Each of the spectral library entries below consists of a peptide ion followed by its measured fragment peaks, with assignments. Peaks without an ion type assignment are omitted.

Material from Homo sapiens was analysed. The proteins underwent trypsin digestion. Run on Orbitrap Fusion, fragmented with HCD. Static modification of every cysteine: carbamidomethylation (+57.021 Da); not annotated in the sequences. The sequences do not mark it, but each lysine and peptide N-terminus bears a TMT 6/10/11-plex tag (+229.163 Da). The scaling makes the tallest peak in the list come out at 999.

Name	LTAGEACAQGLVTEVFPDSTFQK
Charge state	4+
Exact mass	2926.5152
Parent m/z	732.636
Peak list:
'1051.562','999' y7
'376.275','671' y1
'504.334','597' y2
'772.440','545' b6
'701.404','543' b5
'120.081','468' Imm-F
'651.403','384' y3
'932.472','374' b7
'1003.513','349' b8
'1188.586','287' b10
'526.284','271' y7++
'1198.627','271' y8
'133.043','220' Imm-C(cam)
'599.821','185' y8++
'839.484','182' y5
'954.507','181' y6
'544.366','162' a4
'1131.564','148' b9
'330.165','143' internal-VTE
'487.307','127' y2-NH3
'752.449','125' y4
'572.360','123' b4
'230.170','117' tag ion
'1301.673','109' b11
'515.338','108' b3
'1400.743','102' b12
Est. probability: 0.99